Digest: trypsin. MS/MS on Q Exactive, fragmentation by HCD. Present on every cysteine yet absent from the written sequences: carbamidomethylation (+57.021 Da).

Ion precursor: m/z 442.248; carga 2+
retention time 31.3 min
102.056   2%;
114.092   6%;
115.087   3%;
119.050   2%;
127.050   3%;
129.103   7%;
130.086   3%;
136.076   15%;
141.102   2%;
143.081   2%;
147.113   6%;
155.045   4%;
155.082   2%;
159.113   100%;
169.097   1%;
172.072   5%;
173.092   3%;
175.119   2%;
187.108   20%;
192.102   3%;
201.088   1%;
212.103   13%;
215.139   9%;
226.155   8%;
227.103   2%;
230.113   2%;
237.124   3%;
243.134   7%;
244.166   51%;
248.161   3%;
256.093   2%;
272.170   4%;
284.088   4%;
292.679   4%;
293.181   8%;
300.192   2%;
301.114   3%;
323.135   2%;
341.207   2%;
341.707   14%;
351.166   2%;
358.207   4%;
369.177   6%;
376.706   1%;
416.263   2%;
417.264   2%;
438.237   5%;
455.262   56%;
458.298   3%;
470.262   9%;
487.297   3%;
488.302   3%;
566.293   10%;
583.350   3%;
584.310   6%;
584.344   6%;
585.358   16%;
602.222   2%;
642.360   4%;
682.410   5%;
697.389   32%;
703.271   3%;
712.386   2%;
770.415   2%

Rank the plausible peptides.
{"SVLEPNPK": 0.99}

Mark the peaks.
a2 (159.11) | y4 (455.26) | y2 (244.17) | y6 (697.39) | b2 (187.11) | internal PN (212.10) | y5-H2O (566.29) | internal LE-CO (215.14) | y2-H2O (226.16) | internal LE (243.13) | y1-H2O (129.10) | y1 (147.11) | y5 (584.31) | y4-NH3 (438.24) | y3 (358.21) | y1-NH3 (130.09) | internal EP (227.10) | b3 (300.19) | immonium E (102.06) | b2-H2O (169.10)

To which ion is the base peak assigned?
mz=159.113; ion=a2; description=the first 2 residues (SV), charge 1+, minus CO

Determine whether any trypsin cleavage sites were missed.
No.

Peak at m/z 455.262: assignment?
m/z 455.262 is due to y4, that is, the last 4 residues (PNPK), charge 1+.